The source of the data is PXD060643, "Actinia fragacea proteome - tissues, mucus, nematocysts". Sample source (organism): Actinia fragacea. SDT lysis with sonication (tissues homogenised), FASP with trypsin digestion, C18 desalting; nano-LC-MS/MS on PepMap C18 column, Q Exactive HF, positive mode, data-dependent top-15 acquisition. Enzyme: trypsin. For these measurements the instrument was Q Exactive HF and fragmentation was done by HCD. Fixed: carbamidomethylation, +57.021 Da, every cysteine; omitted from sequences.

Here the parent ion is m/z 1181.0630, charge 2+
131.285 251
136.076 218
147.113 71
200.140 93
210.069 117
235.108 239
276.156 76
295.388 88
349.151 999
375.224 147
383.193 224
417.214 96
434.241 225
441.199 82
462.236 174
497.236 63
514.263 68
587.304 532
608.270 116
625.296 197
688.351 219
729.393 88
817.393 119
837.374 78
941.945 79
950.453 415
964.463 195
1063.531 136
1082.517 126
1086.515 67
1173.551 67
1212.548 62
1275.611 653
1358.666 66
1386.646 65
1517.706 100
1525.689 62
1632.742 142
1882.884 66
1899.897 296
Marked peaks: immonium Y (136.076); y1 (147.113); b2 (235.108); y2 (276.156); b3 (349.151); y3 (375.224); int(PGID) (383.193); a4 (434.241); int(PDVE) (441.199); b4 (462.236); int(PGIDN) (497.236); y5 (587.304); int(PGIDNQ) (625.296); y6 (688.351); b7 (729.393); y7 (817.393); y17-NH3^2 (941.945); y17^2 (950.453); y8 (964.463); y9 (1063.531); b10 (1086.515); y11 (1275.611); y12-NH3 (1386.646); y13 (1517.706); y14 (1632.742); y17-NH3 (1882.884); y17 (1899.897)
Likeliest peptide: YANLPGIDNQPDVFETPDVEK
Certainty: fairly high
Other candidates: none
Chemical formula: C105H157N25O37 | Monoisotopic mass: 2360.1172 Da | Precursor error: -2.4 ppm | Share of listed intensity explained: 82% | Cleavages seen: 14 of 20 | Residues whose order the peaks leave open: Y1-A2, P5-I7, N9-Q10, P11-D12, P17-D18